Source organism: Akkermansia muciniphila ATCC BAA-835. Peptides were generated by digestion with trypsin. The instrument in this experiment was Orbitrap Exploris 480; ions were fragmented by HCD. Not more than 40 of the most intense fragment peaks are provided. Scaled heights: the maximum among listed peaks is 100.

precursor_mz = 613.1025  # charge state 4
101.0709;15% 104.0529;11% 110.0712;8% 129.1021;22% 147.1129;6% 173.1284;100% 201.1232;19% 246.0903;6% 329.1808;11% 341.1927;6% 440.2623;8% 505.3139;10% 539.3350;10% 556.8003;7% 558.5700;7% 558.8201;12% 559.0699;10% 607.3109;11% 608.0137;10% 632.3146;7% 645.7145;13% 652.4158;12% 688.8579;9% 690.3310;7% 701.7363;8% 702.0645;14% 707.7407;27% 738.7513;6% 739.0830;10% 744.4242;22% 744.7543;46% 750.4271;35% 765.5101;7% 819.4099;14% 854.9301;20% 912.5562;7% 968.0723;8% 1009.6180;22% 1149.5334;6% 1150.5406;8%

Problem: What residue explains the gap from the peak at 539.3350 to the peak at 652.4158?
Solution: The residue matching the gap of 113.0808 is leucine or isoleucine (L/I), residue mass 113.0841.

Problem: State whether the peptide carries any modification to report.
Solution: Nope.

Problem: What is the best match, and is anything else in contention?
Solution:
1) SIQWLGNRDKNKPFLLVVGHK | 99%

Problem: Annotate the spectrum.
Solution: 147.1129 y1, 341.1927 y3, 440.2623 y4, 539.3350 y5, 652.4158 y6, 1009.6180 y9, 505.3139 y9++, 608.0137 y16+++, 968.0723 y17++, 645.7145 y17+++, 707.7407 y18+++, 750.4271 y19+++, 201.1232 b2, 329.1808 b3, 129.1021 y1-H2O, 173.1284 a2, 101.0709 immonium Q, 110.0712 immonium H

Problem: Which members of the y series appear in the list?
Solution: y1, y3, y4, y5, y6, y9, y16, y17, y18 and y19.

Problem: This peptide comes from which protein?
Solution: Sulfatase (Amuc_1074, B2UR15), residues 183 to 203.

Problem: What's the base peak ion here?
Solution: The signal at m/z 173.1284 is annotated a2: the first 2 residues (SI), charge 1+, minus CO.